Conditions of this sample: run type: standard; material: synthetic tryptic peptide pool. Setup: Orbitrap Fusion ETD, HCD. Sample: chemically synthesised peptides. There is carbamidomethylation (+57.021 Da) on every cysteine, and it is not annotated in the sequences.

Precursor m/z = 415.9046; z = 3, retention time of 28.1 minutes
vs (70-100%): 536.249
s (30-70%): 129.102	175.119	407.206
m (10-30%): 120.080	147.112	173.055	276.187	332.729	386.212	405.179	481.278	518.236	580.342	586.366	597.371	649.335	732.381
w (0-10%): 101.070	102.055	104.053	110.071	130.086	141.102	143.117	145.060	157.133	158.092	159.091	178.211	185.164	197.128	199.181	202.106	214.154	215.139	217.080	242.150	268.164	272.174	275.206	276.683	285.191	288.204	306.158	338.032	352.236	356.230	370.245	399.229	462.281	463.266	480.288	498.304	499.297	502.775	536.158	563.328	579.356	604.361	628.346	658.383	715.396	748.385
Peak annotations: 175.119: y1, 306.158: y2, 407.206: y3, 536.249: y4, 649.335: y5, 502.775: y8²⁺, 242.150: b2, 370.245: b3, 498.304: b4, 597.371: b5, 158.092: y1-NH3, 518.236: y4-H2O, 352.236: b3-H2O, 480.288: b4-H2O, 481.278: b4-NH3, 579.356: b5-H2O, 580.342: b5-NH3, 101.070: a1, 214.154: a2, 356.230: internal KQV, 102.055: Imm-E, 104.053: Imm-M
What it could be: {"QLKQVIETMR": 0.99}
PTMs: none | Formula: C53H96N16O16S | Matched intensity: 48% | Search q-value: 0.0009 | Precursor neutral mass: 1244.692 Da